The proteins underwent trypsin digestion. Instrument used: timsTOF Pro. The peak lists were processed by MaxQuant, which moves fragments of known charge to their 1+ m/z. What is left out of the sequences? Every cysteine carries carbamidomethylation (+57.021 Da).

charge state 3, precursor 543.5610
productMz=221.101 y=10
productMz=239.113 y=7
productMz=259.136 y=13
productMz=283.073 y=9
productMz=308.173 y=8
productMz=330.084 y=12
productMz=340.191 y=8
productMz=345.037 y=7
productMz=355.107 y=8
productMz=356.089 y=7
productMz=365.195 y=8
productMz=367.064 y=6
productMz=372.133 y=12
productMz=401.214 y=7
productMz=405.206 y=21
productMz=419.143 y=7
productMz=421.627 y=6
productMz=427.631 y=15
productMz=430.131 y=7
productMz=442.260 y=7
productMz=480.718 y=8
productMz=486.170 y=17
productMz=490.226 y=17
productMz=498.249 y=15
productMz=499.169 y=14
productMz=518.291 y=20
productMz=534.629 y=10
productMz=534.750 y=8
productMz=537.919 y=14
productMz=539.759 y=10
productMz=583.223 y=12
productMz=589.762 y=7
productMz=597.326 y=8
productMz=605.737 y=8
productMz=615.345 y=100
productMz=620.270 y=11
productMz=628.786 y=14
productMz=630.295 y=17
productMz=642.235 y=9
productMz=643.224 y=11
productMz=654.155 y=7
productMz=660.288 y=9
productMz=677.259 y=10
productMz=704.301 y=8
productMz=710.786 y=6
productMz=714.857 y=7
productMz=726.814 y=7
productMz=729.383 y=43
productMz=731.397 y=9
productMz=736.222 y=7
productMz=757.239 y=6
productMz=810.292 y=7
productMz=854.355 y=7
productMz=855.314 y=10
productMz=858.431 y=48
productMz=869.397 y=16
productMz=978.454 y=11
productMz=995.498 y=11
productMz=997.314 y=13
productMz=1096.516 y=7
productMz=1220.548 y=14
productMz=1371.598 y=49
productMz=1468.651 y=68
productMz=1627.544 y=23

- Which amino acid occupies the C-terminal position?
  R, that is, arginine.

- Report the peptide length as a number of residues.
  It has 13 residues.

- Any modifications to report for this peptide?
  Modifications to report: none.

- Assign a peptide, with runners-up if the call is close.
  CPDCTHENPLETR - confident

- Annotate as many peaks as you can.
  int TH-H2O (221.101) | int TH (239.113) | y2-NH3 (259.136) | y5++ (308.173) | b3-H2O (355.107) | y6++ (365.195) | y3 (405.206) | y8++ (498.249) | b8-NH3++ (499.169) | y4 (518.291) | y9-H2O++ (539.759) | y5-H2O (597.326) | y5 (615.345) | y10-NH3++ (620.270) | y10++ (628.786) | b11++ (677.259) | y6 (729.383) | y7 (858.431) | y8-NH3 (978.454) | y8 (995.498) | b8-NH3 (997.314) | y9 (1096.516) | y11 (1371.598) | y12 (1468.651)

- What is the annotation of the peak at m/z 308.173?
  m/z 308.173 is identified as y5++, representing the last 5 residues (PLETR), charge 2+.

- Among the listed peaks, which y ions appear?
  y3, y4, y5, y6, y7, y8, y9, y10, y11 and y12.

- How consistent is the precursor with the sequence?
  Calc. m/z 543.5646, error -6.6 ppm.

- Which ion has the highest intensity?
  m/z 615.345 is identified as y5, representing the last 5 residues (PLETR), charge 1+.